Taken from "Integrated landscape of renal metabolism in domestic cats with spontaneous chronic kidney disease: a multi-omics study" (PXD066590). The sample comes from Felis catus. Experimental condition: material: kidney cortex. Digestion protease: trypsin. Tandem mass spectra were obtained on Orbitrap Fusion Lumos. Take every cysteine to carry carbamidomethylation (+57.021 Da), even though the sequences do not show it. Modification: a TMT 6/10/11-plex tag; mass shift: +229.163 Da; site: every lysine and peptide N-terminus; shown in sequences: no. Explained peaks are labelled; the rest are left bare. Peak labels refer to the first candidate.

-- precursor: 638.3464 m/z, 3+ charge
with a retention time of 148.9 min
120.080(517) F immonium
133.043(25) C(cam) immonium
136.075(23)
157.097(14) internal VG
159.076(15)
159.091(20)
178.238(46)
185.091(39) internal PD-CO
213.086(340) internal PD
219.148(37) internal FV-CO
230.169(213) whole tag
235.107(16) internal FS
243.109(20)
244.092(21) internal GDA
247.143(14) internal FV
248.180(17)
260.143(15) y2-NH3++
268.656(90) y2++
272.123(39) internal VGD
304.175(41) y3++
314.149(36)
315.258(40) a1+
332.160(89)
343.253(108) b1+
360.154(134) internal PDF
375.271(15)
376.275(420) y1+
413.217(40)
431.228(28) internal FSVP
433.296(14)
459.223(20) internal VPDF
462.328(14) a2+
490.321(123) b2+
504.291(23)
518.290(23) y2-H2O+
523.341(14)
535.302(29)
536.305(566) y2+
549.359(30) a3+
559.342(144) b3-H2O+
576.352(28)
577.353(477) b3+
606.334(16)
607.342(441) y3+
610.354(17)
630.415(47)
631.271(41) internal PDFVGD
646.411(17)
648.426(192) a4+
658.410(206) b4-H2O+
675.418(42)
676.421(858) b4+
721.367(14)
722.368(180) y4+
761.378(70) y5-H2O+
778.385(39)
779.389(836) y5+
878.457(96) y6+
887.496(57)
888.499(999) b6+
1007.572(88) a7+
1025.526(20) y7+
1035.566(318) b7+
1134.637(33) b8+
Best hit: LFSVPDFVGDACK (confidence 0.99)
Modifications: only the fixed ones
Chemical formula: C82[13C]8H139N17[15N]2O24S
Calculated monoisotopic mass: 1912.0170 Da
Error: +0.2 ppm
Share of listed intensity explained: 92%
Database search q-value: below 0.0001
Observed mass: 1912.017 Da
Residues whose order the peaks leave open: P5-D6